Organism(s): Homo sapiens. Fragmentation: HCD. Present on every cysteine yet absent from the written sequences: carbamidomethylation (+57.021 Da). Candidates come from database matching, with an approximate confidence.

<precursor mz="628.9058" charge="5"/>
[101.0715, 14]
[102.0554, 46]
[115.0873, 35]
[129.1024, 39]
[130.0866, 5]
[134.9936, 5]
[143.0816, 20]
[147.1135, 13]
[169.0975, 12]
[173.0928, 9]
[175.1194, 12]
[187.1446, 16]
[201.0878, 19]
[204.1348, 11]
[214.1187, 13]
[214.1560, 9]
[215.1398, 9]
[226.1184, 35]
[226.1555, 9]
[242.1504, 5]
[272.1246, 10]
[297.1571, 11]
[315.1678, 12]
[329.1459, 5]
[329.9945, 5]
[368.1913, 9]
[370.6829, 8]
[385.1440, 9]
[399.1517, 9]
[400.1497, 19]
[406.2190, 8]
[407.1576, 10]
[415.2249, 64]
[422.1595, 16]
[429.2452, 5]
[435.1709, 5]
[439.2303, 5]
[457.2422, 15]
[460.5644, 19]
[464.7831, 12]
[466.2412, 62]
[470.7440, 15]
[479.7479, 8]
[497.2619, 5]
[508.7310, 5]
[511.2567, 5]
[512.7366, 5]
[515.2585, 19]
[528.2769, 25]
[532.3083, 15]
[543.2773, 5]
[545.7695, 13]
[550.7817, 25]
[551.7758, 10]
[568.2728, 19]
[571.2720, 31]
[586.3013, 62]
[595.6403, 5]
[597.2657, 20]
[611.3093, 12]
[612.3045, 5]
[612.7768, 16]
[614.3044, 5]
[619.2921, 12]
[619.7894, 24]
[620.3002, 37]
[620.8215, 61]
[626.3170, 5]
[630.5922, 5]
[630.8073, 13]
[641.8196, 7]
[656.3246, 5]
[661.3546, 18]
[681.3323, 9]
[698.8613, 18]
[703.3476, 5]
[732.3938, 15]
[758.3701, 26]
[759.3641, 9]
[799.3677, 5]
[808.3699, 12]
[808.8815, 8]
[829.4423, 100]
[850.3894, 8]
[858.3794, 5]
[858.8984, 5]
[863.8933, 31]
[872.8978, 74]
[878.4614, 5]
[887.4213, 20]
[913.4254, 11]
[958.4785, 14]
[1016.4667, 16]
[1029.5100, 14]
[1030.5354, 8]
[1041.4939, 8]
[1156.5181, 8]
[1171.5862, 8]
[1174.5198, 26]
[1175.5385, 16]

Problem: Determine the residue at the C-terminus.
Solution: K, lysine.

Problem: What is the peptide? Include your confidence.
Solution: KAEGAATEEEGTPKESEPQAAAEPAEAKEGK (high, 99%)

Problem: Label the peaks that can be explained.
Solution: 147.1135 is y1 | 204.1348 is y2 | 532.3083 is y5 | 661.3546 is y6 | 732.3938 is y7 | 829.4423 is y8 | 415.2249 is y8^2 | 958.4785 is y9 | 479.7479 is y9^2 | 1029.5100 is y10 | 515.2585 is y10^2 | 550.7817 is y11^2 | 1171.5862 is y12 | 586.3013 is y12^2 | 698.8613 is y14^2 | 466.2412 is y14^3 | 656.3246 is y19^3 | 457.2422 is b5 | 528.2769 is b6 | 315.1678 is b7^2 | 758.3701 is b8 | 887.4213 is b9 | 1016.4667 is b10 | 508.7310 is b10^2 | 1174.5198 is b12 | 808.3699 is b16^2 | 872.8978 is b17^2 | 1156.5181 is b23^2 | 129.1024 is y1-18 | 130.0866 is y1-17 | 406.2190 is y8-18^2 | 470.7440 is y9-18^2 | 641.8196 is y13-17^2 | 368.1913 is b4-18 | 439.2303 is b5-18 | 511.2567 is b6-17 | 611.3093 is b7-18 | 612.3045 is b7-17 | 370.6829 is b8-18^2 | 799.3677 is b16-18^2 | 863.8933 is b17-18^2 | 429.2452 is a5 | 115.0873 is internal-AA-28 | 143.0816 is internal-AA | 169.0975 is internal-PA | 173.0928 is internal-AT | 201.0878 is internal-AE | 214.1187 is internal-AAA | 226.1184 is internal-PQ | 226.1555 is internal-PK | 272.1246 is internal-AAE | 297.1571 is internal-PQA | 329.1459 is internal-AEGA | 568.2728 is internal-PQAAAE | 571.2720 is internal-PKESE | 626.3170 is internal-PAEAKE | 101.0715 is Q immonium | 102.0554 is E immonium